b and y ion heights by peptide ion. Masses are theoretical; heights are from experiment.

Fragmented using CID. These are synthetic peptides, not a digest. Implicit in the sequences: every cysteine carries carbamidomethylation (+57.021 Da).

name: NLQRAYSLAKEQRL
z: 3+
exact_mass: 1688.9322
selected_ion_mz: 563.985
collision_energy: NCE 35
mz: [228.134,256.651,273.156,288.203,292.169,337.203,356.193,372.722,373.701,416.262,417.217,429.264,472.780,473.759,509.277,512.294,545.304,554.311,573.325,583.331,589.830,637.846,667.881,673.399,701.875,731.910,744.436,746.394,779.926,788.452,833.426,857.520,944.552,946.510,1017.548,1107.616,1145.643]
I: [28,11,3,26,8,153,29,248,18,536,176,108,107,58,32,37,1000,171,22,75,19,441,75,722,21,241,512,163,64,103,267,66,70,263,482,6,7]
annotation: ["b2","b4²⁺","y4²⁺","y2","b5²⁺","y5²⁺","b3","y6²⁺","b6²⁺","y3","b7²⁺","y7²⁺","y8²⁺","b8²⁺","b9²⁺","b4","y4","y9²⁺","b10²⁺","b5","y10²⁺","b11²⁺","y11²⁺","y5","b12²⁺","y12²⁺","y6","b6","b13²⁺","y13²⁺","b7","y7","y8","b8","b9","y9","b10"]

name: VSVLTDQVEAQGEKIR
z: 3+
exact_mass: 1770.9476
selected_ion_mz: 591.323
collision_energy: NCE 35
mz: [175.119,187.108,208.653,273.174,286.176,288.203,301.685,365.714,399.260,401.233,416.298,465.754,500.308,515.288,545.341,579.317,602.362,615.335,636.831,687.355,730.421,743.897,793.431,799.425,801.458,836.947,842.462,930.500,971.504,1042.542,1170.600,1356.664]
I: [1,47,1,1,44,7,1,5,55,11,6,8,12,22,1,114,3,4,224,861,1,985,1000,2,3,368,98,1,2,1,1,1]
annotation: ["y1","b2","y3²⁺","y4²⁺","b3","y2","y5²⁺","y6²⁺","b4","y7²⁺","y3","y8²⁺","b5","y9²⁺","y4","y10²⁺","y5","b6","y11²⁺","y12²⁺","y6","y13²⁺","y14²⁺","b15²⁺","y7","y15²⁺","b8","y8","b9","b10","b11","b13"]

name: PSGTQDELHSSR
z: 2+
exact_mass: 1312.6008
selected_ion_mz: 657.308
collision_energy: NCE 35
mz: [185.092,242.114,262.151,343.161,349.183,364.688,422.201,471.220,483.220,486.231,486.242,536.755,565.265,570.252,586.247,599.326,608.781,715.289,728.369,828.373,843.396,965.432,971.454,1052.464,1072.502,1129.523,1139.496,1216.555]
I: [9,31,135,99,562,8,10,135,7,950,950,109,1000,29,569,881,765,96,781,141,646,561,387,133,125,266,73,162]
annotation: ["b2","b3","y2","b4","y3","y6²⁺","y7²⁺","b5","b9²⁺","y8²⁺","y4","y9²⁺","y10²⁺","b11²⁺","b6","y5","y11²⁺","b7","y6","b8","y7","b9","y8","b10","y9","y10","b11","y11"]

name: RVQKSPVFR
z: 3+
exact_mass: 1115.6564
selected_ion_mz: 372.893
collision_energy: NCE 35
mz: [175.119,192.621,211.132,256.177,256.669,259.658,300.185,303.174,322.187,348.711,367.221,384.235,398.245,421.256,431.251,471.780,480.785,512.330,518.309,599.362,605.341,696.415,733.436]
I: [63,4,6,94,94,754,406,437,185,27,616,154,65,207,20,111,39,1000,751,116,122,2,6]
annotation: ["y1","b3²⁺","y3²⁺","b2","b4²⁺","y4²⁺","b5²⁺","y5²⁺","y2","b6²⁺","y6²⁺","b3","b7²⁺","y3","y7²⁺","b8²⁺","y8²⁺","b4","y4","b5","y5","b6","y6"]